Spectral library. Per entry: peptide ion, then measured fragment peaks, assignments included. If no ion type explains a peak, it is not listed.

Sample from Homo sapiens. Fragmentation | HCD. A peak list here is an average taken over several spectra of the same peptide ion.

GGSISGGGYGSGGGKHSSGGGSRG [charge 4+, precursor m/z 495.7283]
    110.07 | 5 [imm(H)]
    136.08 | 25 [imm(Y)]
    145.06 | 8 [int. GS]
    173.13 | 19 [int. SI-28]
    184.07 | 6 [b3-18]
    201.12 | 7 [int. SI]
    202.08 | 17 [b3]
    259.10 | 10 [int. SGGG]
    297.15 | 12 [b4-18]
    396.52 | 6 [y14(3+)]
    415.53 | 10 [y15(3+)]
    433.21 | 5 [y5]
    469.88 | 7 [y16(3+)]
    488.89 | 11 [y17(3+)]
    493.74 | 5 [y11(2+)]
    507.90 | 21 [y18(3+)]
    522.25 | 12 [y12(2+)]
    526.90 | 32 [y19(3+)]
    550.76 | 40 [y13(2+)]
    555.91 | 61 [y20(3+)]
    594.28 | 34 [y14(2+)]
    613.78 | 12 [y15-18(2+)]
    622.79 | 100 [y15(2+)]
    704.32 | 13 [y16(2+)]
    732.83 | 6 [y17(2+)]
    733.33 | 9 [y17(2+) iso1]
    761.34 | 11 [y18(2+)]
    789.85 | 9 [y19(2+)]
    833.37 | 9 [y20(2+)]
ID confidence: very high

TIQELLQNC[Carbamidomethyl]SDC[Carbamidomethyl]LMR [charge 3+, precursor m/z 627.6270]
    175.12 | 82 [y1]
    187.14 | 100 [a2]
    215.14 | 49 [b2]
    306.16 | 39 [y2]
    579.28 | 74 [y4]
    694.30 | 56 [y5]
    781.33 | 61 [y6]
    1055.40 | 47 [y8]
ID confidence: very high

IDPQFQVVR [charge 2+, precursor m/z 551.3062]
    120.08 | 28 [imm(F)]
    175.12 | 50 [y1]
    198.12 | 17 [int. PQ-28]
    201.12 | 18 [a2]
    226.12 | 42 [int. PQ]
    229.12 | 14 [b2]
    274.19 | 10 [y2]
    373.19 | 6 [int. PQF]
    373.26 | 16 [y3]
    428.74 | 16 [y7-17(2+)]
    437.25 | 30 [y7(2+)]
    501.25 | 7 [int. PQFQ]
    501.31 | 23 [y4]
    648.38 | 100 [y5]
    759.41 | 23 [y6-17]
    776.44 | 48 [y6]
    873.49 | 65 [y7]
ID confidence: very high